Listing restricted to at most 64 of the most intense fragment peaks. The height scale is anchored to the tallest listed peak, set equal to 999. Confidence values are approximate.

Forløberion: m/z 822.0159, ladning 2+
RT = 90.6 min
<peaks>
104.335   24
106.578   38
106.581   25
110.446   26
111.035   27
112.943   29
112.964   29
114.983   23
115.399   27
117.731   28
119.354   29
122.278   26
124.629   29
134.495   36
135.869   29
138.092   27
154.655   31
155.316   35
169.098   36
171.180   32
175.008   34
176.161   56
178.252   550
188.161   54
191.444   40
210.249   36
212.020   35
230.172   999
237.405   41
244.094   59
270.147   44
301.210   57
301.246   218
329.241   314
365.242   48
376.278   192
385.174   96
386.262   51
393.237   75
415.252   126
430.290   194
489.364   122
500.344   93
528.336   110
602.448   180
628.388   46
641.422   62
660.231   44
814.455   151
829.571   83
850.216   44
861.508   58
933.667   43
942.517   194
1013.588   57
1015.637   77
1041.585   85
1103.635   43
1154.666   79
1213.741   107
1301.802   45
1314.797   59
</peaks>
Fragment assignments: 376.278 [y1], 489.364 [y2], 602.448 [y3], 829.571 [y5], 1015.637 [y7], 1213.741 [y9], 1314.797 [y10], 329.241 [b1], 430.290 [b2], 628.388 [b4], 814.455 [b6], 942.517 [b7], 1041.585 [b8], 1154.666 [b9], 301.246 [a1], 1013.588 [a8], 270.147 [int(PTA)], 385.174 [int(PTAD)], 230.172 [whole tag]
Likeliest peptide: (+229.16)-VTPTADQVLLK(+229.16)
Certainty: very high
Also possible: -
Molecular formula: C69[13C]8H133N15[15N]2O21 | Calculated monoisotopic mass: 1642.0071 Da | Intensity explained: 58% | Bond coverage: 8 of 10 | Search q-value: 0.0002 | Observed mass: 1642.017 Da | Stretches of unproven order: P3-T4, A5-D6

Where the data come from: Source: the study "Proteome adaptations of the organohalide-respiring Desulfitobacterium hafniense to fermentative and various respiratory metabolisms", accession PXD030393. The sample derives from Desulfitobacterium hafniense DCB-2. The sample: strain: DCB-2; material: cells; extract: OFF-Gel peptide fraction; fraction: 07. The sample was digested using trypsin. The instrument was Orbitrap Fusion Lumos, and the fragmentation method was HCD.